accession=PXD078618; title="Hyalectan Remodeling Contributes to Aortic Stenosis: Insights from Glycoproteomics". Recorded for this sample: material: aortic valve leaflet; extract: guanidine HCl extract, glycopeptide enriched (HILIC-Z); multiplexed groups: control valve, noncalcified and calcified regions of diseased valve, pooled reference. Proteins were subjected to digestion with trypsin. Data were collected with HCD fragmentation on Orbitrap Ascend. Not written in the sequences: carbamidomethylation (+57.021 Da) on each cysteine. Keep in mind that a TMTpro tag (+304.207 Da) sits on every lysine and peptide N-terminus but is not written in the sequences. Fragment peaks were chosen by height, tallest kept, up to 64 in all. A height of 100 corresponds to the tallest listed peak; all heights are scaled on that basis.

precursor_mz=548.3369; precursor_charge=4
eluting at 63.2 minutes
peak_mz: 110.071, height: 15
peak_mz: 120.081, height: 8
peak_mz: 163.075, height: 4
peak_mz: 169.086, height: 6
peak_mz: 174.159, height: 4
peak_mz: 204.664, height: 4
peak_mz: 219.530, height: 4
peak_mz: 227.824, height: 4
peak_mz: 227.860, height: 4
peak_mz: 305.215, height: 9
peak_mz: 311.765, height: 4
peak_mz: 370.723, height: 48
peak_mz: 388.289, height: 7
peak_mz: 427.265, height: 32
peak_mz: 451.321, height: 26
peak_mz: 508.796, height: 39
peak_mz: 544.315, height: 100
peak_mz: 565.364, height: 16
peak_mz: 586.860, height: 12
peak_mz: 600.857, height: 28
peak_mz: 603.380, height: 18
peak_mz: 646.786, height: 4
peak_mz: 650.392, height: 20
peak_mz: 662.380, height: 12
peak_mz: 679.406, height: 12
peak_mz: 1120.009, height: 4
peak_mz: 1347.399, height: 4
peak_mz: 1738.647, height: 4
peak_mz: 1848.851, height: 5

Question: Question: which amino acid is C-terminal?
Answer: K = lysine.

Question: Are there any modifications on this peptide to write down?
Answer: No, none.

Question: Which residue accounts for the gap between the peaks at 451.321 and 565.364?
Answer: Difference 114.043, in line with asparagine (N) (residue mass 114.043).

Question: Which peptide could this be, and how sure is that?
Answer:
1) GLQHLYALVLVNNK, 0.99

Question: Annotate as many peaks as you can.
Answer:
110.07,imm(H)
305.22,cleaved tag
370.72,b4++
427.27,b5++
451.32,y1
508.80,b6++
544.32,b7++
565.36,y2
600.86,b8++
603.38,b3
650.39,b9++
662.38,y3-NH3
679.41,y3

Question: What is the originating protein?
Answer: Biglycan (BGN, P21810), residues 112 to 125.

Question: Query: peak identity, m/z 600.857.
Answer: The peak at m/z 600.857 is b8++: the first 8 residues (GLQHLYAL), charge 2+.